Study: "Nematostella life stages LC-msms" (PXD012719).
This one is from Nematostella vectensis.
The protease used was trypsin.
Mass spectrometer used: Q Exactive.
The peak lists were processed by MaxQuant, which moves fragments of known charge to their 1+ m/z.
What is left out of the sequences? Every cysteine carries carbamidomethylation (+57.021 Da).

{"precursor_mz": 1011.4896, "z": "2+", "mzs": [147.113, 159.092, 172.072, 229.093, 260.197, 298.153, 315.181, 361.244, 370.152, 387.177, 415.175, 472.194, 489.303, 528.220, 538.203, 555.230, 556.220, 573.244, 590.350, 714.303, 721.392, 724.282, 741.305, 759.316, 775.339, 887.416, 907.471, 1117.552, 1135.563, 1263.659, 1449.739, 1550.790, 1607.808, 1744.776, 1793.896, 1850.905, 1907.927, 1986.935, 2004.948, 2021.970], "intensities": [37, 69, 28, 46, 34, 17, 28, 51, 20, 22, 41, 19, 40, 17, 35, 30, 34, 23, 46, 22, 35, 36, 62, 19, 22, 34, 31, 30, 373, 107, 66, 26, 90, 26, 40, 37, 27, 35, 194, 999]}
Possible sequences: {"NGGWGTWKPMWMTGATLK": "99%"}
PTMs: none
Theoretical neutral mass: 2020.9652 Da
Precursor mass error: -0.3 ppm
Matched intensity: 86%
Bonds covered: 15 of 17
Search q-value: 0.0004
Protein match: Glyoxylate reductase/hydroxypyruvate reductase (NEMVEDRAFT_v1g185114, A7S382)
Location: 130-147
Organism: Nematostella vectensis
Fragment matches:
m/z 147.113: y1
m/z 159.092: imm W
m/z 172.072: b2
m/z 229.093: b3
m/z 260.197: y2
m/z 315.181: internal-WK
m/z 361.244: y3
m/z 387.177: a4
m/z 415.175: b4
m/z 472.194: b5
m/z 489.303: y5
m/z 555.230: b6-H2O
m/z 556.220: b6-NH3
m/z 573.244: b6
m/z 590.350: y6
m/z 721.392: y7
m/z 741.305: b7-H2O
m/z 759.316: b7
m/z 887.416: b8
m/z 907.471: y8
m/z 1117.552: y10-H2O
m/z 1135.563: y10
m/z 1263.659: y11
m/z 1449.739: y12
m/z 1550.790: y13
m/z 1607.808: y14
m/z 1744.776: b16-H2O
m/z 1793.896: y15
m/z 1850.905: y16
m/z 1907.927: y17
m/z 2021.970: precursor